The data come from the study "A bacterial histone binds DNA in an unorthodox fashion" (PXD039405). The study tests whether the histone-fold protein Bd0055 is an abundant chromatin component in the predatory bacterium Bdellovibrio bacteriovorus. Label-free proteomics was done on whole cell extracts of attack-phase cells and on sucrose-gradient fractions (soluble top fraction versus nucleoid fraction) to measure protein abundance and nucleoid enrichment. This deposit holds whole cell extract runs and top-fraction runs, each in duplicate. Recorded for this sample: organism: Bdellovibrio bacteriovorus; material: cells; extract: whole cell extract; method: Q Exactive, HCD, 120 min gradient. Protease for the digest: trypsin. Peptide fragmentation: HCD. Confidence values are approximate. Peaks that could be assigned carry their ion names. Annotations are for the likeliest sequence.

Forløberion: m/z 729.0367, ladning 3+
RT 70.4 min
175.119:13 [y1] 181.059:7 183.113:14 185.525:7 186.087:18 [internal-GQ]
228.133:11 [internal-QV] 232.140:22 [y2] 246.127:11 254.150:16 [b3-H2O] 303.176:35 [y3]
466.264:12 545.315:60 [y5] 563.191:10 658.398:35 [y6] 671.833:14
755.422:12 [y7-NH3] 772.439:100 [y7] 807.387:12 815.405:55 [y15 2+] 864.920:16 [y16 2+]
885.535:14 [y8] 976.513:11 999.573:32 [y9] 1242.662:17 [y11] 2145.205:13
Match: ASIGQVGNTDNENINLGK(cam)AGR (favoured, 75%)